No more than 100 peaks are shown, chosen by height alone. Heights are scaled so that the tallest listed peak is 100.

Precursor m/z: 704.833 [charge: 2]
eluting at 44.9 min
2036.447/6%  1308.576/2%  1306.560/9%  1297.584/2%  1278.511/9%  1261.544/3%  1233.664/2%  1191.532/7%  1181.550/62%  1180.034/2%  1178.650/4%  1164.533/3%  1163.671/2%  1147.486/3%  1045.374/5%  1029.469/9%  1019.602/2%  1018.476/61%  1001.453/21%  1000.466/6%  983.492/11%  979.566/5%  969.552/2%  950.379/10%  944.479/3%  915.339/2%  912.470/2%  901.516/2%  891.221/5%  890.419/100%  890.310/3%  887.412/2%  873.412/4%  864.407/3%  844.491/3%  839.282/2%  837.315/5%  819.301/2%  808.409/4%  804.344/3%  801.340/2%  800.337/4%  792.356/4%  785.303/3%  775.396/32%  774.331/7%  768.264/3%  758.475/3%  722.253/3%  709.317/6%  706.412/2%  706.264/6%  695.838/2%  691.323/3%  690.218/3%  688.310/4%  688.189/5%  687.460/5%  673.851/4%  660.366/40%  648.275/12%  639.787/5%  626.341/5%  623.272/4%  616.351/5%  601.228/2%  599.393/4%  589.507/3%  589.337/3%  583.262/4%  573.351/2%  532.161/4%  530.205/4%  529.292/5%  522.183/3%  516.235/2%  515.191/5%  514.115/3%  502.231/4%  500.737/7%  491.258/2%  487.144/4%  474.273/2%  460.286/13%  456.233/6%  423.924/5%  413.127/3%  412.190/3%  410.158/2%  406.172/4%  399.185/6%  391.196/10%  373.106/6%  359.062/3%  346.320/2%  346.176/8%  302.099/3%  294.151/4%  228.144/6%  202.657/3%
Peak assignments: 890.419: y(8) | 1181.550: y(10) | 1018.476: y(9) | 660.366: y(6) | 775.396: y(7) | 1001.453: y(9)-NH3 | 460.286: y(4) | 391.196: b(3) | 500.737: y(9)-H2O++ | 1000.466: y(9)-H2O | 639.787: y(11)-NH3++ | 406.172: internal NYQ | 502.231: b(4)-NH3 | 522.183: internal YQDD | 302.099: internal DDA | 695.838: precursor-H2O++
Suggested sequence: INYQDDAELATR
Assignment confidence: firm, 99%
Calculated monoisotopic mass: 1407.6630 Da | Neutral mass: 1407.651 Da | Termini: one end was not made by the enzyme | Stretches of unproven order: I1-N2, A7-E8, L9-R12

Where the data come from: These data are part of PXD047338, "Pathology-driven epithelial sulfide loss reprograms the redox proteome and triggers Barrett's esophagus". The sample under study is from Homo sapiens. Conditions of this sample: material: esophageal biopsy. Cleavage enzyme: trypsin. The peptides were measured on timsTOF Pro 2.